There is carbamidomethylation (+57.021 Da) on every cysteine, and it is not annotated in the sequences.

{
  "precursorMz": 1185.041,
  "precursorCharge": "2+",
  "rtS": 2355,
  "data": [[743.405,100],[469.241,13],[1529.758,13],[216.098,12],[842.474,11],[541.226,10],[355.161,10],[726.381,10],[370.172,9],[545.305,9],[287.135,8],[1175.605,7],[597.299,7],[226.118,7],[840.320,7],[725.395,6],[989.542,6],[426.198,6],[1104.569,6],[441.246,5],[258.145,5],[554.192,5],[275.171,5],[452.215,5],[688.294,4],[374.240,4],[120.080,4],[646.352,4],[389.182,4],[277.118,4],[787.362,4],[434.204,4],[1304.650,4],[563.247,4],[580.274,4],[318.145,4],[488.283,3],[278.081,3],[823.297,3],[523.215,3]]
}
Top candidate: SGAAFENM[Dioxidation]PQEADFVPTGNVQK
Probability: 0.90
Mods: dioxidation on M8
Elemental formula: C101H153N27O37S
Calculated monoisotopic mass: 2368.0641 Da
Matched intensity: 92%
Cleavages seen: 16 of 21
Residues the ladder does not order: S1-A3, N7-M8, P9-Q10, Q21-K22
What each peak is: y7 (743.405); int PTGNV (469.241); y14 (1529.758); b3 (216.098); y8 (842.474); int PQEAD (541.226); int PQE (355.161); y7-NH3 (726.381); int PTGN (370.172); y5 (545.305); b4 (287.135); y11 (1175.605); int PTGNVQ (597.299); int PQ (226.118); b8 (840.320); y7-H2O (725.395); y9 (989.542); int PQEA (426.198); y10 (1104.569); y2-NH3 (258.145); int FENM[Dioxidation] (554.192); y2 (275.171); int PQEADF (688.294); y3 (374.240); imm(F) (120.080); y6 (646.352); int FE (277.118); b5 (434.204); y12 (1304.650); b6 (563.247); y4 (488.283); int NM[Dioxidation] (278.081); b8-NH3 (823.297)

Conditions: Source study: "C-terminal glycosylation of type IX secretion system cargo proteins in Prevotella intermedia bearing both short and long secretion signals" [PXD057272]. Taxonomy: Prevotella intermedia ATCC 25611 = DSM 20706. Sample details: strain: ATCC 25611; medium: brain-heart infusion and tryptic soy broth with hemin, vitamin K and cysteine; time: 24 h growth. The proteins were cleaved with trypsin. MS instrument: Orbitrap Fusion Lumos.